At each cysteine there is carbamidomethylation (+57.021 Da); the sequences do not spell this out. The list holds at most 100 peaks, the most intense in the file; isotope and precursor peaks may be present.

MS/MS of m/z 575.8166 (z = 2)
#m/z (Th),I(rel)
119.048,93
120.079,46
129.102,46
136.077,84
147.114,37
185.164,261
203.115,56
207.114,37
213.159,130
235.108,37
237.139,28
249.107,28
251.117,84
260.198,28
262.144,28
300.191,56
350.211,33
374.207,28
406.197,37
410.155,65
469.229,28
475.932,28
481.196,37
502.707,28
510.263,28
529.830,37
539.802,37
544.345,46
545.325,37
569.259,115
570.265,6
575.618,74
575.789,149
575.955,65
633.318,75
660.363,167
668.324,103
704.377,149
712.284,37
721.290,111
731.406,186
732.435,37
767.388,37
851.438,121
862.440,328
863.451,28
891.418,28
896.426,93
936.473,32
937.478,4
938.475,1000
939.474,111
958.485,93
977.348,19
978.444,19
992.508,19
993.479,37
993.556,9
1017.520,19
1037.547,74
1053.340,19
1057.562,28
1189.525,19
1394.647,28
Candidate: LVSFCGQVLK
Reliability: 99%
PTMs: only the fixed ones | Chemical formula: C52H87N13O14S | Calculated mass: 1149.6216 Da | Error: -2.6 ppm | Backbone bonds with an ion: 7 of 9 | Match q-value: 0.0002 | Protein match: Brefeldin A-inhibited guanine nucleotide-exchange protein like (CEY00_Acc12914, A0A2R6QUJ2) | Observed mass: 1149.619 Da
Annotation:
120.079	immonium F
129.102	y1-18
147.114	y1
185.164	a2
207.114	SF-28 internal
213.159	b2
235.108	SF internal
260.198	y2
300.191	b3
544.345	y5
704.377	y6
851.438	y7
938.475	y8
939.474	y8 isotope
1037.547	y9

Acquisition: The sample was obtained from Actinidia chinensis. Extracellular vesicles (pollensomes) were isolated from the medium of kiwi pollen germinated in vitro and profiled by proteomics. The aim was to characterise the vesicle proteome and its markers such as ALIX homolog. The sample: material: extracellular vesicles from pollen; treatment: germinated pollen; medium: germination medium (10% sucrose, boric acid, calcium nitrate). Cleavage enzyme: trypsin. Source instrument: TripleTOF 6600.